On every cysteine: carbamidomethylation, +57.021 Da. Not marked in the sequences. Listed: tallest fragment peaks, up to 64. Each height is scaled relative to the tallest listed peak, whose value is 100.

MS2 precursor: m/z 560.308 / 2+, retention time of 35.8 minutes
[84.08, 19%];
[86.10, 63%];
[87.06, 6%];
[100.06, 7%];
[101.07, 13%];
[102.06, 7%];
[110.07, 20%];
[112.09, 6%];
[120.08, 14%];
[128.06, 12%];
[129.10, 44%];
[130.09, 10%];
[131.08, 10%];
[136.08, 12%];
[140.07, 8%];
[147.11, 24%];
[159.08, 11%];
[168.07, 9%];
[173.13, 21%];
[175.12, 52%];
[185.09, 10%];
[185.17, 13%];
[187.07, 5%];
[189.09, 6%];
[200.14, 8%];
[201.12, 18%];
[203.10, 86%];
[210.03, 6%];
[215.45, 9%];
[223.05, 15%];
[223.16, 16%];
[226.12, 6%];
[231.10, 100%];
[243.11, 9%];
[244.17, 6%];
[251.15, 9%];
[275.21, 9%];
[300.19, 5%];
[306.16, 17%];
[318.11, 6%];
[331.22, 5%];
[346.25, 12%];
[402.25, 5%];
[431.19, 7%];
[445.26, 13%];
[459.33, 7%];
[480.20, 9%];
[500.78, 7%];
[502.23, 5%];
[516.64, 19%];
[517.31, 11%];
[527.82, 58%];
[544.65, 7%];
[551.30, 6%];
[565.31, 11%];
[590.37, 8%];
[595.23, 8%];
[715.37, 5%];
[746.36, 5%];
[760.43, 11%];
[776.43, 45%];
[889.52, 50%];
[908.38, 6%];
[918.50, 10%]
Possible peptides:
- TELGEMIAKK (very high, 99%)
Monoisotopic mass: 1118.6005 Da; Matched intensity: 52%; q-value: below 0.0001; Source protein: 40S ribosomal protein S24 (Esi_0002_0192, D7FQ68); Protein positions: 38-47; Taxon: Ectocarpus siliculosus; Precursor neutral mass: 1118.601 Da
Annotation:
[84.08, 19%] immonium K-NH3;
[86.10, 63%] immonium L/I;
[87.06, 6%] ?;
[100.06, 7%] ?;
[101.07, 13%] ?;
[102.06, 7%] immonium E;
[110.07, 20%] ?;
[112.09, 6%] ?;
[120.08, 14%] ?;
[128.06, 12%] ?;
[129.10, 44%] y1-H2O+;
[130.09, 10%] y1-NH3+;
[131.08, 10%] ?;
[136.08, 12%] ?;
[140.07, 8%] ?;
[147.11, 24%] y1+;
[159.08, 11%] int. GE-CO;
[168.07, 9%] ?;
[173.13, 21%] ?;
[175.12, 52%] ?;
[185.09, 10%] ?;
[185.17, 13%] ?;
[187.07, 5%] int. GE;
[189.09, 6%] ?;
[200.14, 8%] int. AK;
[201.12, 18%] ?;
[203.10, 86%] a2+;
[210.03, 6%] ?;
[215.45, 9%] ?;
[223.05, 15%] ?;
[223.16, 16%] ?;
[226.12, 6%] ?;
[231.10, 100%] b2+;
[243.11, 9%] ?;
[244.17, 6%] ?;
[251.15, 9%] ?;
[275.21, 9%] y2+;
[300.19, 5%] ?;
[306.16, 17%] ?;
[318.11, 6%] int. GEM;
[331.22, 5%] ?;
[346.25, 12%] y3+;
[402.25, 5%] ?;
[431.19, 7%] int. LGEM;
[445.26, 13%] y8++;
[459.33, 7%] y4+;
[480.20, 9%] ?;
[500.78, 7%] y9-H2O++;
[502.23, 5%] ?;
[516.64, 19%] ?;
[517.31, 11%] ?;
[527.82, 58%] ?;
[544.65, 7%] ?;
[551.30, 6%] prec-H2O++;
[565.31, 11%] ?;
[590.37, 8%] y5+;
[595.23, 8%] ?;
[715.37, 5%] ?;
[746.36, 5%] ?;
[760.43, 11%] ?;
[776.43, 45%] y7+;
[889.52, 50%] y8+;
[908.38, 6%] ?;
[918.50, 10%] ?

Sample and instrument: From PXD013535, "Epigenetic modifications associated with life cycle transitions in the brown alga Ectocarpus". The analysed material came from Ectocarpus siliculosus. The sample: strain: Ec32; material: histones from isolated nuclei; extract: acid-extracted histones, SDS-PAGE gel band, protease digest. Digestion of the proteins employed trypsin. Data were collected with HCD fragmentation on Q Exactive HF-X.